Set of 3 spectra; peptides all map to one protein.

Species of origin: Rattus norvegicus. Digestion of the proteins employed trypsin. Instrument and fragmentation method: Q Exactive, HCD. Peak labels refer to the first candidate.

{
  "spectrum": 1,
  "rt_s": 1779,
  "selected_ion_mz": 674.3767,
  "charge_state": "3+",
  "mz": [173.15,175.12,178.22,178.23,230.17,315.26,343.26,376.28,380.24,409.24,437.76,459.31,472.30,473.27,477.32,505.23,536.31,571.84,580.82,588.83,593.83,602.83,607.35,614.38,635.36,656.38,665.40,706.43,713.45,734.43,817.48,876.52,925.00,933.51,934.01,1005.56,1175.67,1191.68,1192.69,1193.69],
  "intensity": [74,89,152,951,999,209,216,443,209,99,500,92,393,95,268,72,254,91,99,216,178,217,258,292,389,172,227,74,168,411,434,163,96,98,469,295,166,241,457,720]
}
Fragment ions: 230.17 = tag ion | 376.28 = y1 | 380.24 = b3++ | 409.24 = y5++ | 437.76 = b4++ | 473.27 = b5++ | 536.31 = y2 | 593.83 = b8-H2O++ | 602.83 = b8++ | 607.35 = y3 | 817.48 = y5
Top candidate: (tmt)-GK(tmt)DDATGTPLAC(cam)K(tmt), high

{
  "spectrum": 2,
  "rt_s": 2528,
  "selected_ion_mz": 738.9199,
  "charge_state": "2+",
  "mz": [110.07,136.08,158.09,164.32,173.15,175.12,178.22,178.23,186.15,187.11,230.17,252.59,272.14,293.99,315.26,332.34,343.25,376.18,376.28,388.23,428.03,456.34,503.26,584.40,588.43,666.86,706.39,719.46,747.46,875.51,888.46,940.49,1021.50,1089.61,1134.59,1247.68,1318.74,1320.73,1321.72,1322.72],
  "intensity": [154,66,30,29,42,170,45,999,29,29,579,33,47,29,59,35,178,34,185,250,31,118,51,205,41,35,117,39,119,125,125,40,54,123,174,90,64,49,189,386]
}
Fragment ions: 136.08 = imm. Y | 158.09 = y1-NH3 | 175.12 = y1 | 230.17 = tag ion | 272.14 = y2-NH3 | 315.26 = a1 | 343.25 = b1 | 388.23 = y3 | 456.34 = b2 | 503.26 = y4 | 584.40 = b3 | 719.46 = a4 | 747.46 = b4 | 875.51 = b5 | 1021.50 = y8 | 1089.61 = b7 | 1134.59 = y9
Top candidate: (tmt)-LIQYQVDVNR, very high

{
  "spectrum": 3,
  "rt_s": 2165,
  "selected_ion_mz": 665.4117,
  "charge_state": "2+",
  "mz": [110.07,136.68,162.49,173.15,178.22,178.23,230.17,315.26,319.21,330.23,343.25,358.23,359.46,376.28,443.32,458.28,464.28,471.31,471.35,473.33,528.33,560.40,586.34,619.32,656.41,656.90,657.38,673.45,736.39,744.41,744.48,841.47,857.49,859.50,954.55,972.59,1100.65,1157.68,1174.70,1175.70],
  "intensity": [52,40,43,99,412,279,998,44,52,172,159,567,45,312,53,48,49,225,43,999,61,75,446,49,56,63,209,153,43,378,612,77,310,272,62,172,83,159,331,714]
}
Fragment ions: 230.17 = tag ion | 330.23 = a1 | 358.23 = b1 | 376.28 = y1 | 443.32 = a2 | 471.31 = b2 | 473.33 = y2 | 528.33 = b3 | 656.41 = precursor-H2O++ | 656.90 = precursor-NH3++ | 657.38 = b4 | 673.45 = y4 | 744.41 = b5 | 857.49 = b6 | 859.50 = y6 | 954.55 = b7 | 972.59 = y7
Top candidate: (tmt)-QIGESLPK(tmt), very high

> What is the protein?
Dynein axonemal heavy chain 3 (Dnah3, A0A8I6GLR7).